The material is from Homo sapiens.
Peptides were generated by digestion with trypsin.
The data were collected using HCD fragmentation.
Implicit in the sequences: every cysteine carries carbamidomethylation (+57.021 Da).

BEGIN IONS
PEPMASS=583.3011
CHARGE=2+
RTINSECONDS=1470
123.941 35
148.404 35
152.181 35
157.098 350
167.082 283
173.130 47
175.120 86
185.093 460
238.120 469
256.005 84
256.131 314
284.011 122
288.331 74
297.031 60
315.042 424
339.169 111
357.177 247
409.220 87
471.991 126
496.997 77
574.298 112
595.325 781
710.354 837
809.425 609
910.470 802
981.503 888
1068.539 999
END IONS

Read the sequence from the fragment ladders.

The precursor is at m/z 583.3011, its charge is 2+, and its neutral mass is 1164.588 Da.

The y-ion series, read from the C-terminus, with a start of 19.018 (water plus a proton):
y1 175.120: +156.102 = R
y3 409.220: +234.100 = a mass that would fit A + Y, or F + S, or H + P
y5 595.325: +186.105 = a mass that would fit S + V
y6 710.354: +115.029 = D
y7 809.425: +99.071 = V
y8 910.470: +101.045 = T
y9 981.503: +71.033 = A
y10 1068.539: +87.036 = S
Gap between the last y ion and the whole peptide (MH+): 97.06 = P

b series (read from the N-terminus; start 1.007, a proton):
b2 185.093: +184.086 = a mass that would fit P + S
b3 256.131: +71.038 = A
b4 357.177: +101.046 = T

Sequence with mass gaps: PSATVD<gap 186.105><gap 234.100>R.

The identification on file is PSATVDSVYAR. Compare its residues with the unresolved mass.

- SV: calculated 186.100, observed 186.105
- YA: calculated 234.100, observed 234.100
The peptide's calculated mass is 1164.578 Da.

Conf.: 99%
Ion assignments: y10 1068.539; y9 981.503; y6 710.354; y8 910.470; y5 595.325; y7 809.425; b3-H2O 238.120; b2 185.093; a2 157.098; b3 256.131; b2-H2O 167.082; b4 357.177; precursor-H2O²⁺ 574.298; b4-H2O 339.169; y3 409.220; y1 175.120